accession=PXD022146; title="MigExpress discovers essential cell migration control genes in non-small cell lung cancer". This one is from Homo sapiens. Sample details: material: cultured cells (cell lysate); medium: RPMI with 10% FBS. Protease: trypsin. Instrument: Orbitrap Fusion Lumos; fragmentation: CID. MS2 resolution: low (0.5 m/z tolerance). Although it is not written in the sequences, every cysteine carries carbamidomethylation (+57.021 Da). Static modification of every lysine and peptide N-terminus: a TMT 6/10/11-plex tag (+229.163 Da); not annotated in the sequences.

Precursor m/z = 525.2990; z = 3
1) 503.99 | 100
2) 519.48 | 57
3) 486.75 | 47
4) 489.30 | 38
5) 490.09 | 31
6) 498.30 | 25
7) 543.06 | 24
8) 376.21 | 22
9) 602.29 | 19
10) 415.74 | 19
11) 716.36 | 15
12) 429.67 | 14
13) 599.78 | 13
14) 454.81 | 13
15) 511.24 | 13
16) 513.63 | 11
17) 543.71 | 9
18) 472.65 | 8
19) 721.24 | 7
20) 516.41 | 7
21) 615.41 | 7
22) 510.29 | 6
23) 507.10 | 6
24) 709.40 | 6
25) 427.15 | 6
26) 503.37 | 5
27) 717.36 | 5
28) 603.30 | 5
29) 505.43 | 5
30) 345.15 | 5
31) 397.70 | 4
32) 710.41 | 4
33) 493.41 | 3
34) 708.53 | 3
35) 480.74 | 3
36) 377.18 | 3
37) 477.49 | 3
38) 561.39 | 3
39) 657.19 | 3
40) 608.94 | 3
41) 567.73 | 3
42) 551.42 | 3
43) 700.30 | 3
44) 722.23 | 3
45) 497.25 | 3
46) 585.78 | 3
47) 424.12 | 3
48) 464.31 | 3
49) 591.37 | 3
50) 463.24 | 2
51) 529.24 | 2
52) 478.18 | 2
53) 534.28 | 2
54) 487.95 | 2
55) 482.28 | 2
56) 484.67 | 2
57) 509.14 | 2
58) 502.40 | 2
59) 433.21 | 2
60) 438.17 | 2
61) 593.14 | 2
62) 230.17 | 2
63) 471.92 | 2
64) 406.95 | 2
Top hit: DTM[Oxidation]QHNLIK
P(correct): 99%
Also possible: n/a
Elemental formula: C62[13C]8H118N16[15N]2O20S
Protein: Breast cancer type 1 susceptibility protein (BRCA1, P38398)
Species: Homo sapiens
Order not shown by the fragments: T2-Q4
Annotated peaks: 376.21: y1 +K; 489.30: y2 +I; 602.29: y3 +L; 716.36: y4 +N; 427.15: y5^2+ +H; 345.15: b1 +D; 721.24: b4 +TM[Oxidation]Q; 429.67: b5^2+ +H; 486.75: b6^2+ +N; 543.06: b7^2+ +L; 599.78: b8^2+ +I; 519.48: precursor-18^3+; 377.18: y1 13C; 603.30: y3 13C; 717.36: y4 13C; 722.23: b4 13C